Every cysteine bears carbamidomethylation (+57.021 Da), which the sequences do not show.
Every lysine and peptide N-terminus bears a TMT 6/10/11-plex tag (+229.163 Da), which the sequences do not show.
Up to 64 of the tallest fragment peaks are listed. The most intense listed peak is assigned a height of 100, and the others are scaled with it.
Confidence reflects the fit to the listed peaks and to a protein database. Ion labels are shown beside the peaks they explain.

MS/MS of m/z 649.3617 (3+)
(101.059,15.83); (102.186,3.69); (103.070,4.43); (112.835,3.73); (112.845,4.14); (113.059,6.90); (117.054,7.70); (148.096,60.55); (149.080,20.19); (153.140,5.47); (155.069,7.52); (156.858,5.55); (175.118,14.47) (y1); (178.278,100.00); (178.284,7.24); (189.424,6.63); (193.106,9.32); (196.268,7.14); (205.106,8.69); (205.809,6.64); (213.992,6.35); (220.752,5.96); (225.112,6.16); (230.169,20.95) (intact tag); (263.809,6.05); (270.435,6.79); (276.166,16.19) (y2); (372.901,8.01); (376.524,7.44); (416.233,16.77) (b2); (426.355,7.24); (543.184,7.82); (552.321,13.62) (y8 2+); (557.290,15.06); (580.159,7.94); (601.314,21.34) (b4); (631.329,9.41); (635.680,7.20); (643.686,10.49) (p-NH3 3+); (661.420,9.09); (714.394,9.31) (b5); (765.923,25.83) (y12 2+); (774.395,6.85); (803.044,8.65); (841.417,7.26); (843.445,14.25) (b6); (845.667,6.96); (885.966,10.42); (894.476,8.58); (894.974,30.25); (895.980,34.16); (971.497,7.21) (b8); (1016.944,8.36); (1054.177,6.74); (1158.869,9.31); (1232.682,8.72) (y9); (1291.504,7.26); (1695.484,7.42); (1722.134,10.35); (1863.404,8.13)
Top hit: ADANLEAGNVKETR 99%
Formula: C76[13C]8H142N22[15N]2O28
Precursor mass error: -0.1 ppm
Explained intensity: 24%
Cleavages seen: 7 of 13
Stretches of unproven order: A1-D2, A3-N4, A7-G8, N9-E12

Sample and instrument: Species in the dataset: Canis lupus familiaris and Angiostrongylus vasorum. The sample: material: plasma (citrate); health: healthy; tmt channels: Angiostrongylus vasorum ESP-treated and PBS control, 5 dogs each; extract: post-polymer N-terminal peptides (TAILS). Protease for the digest: trypsin. MS/MS on Orbitrap Fusion Lumos, fragmentation by HCD.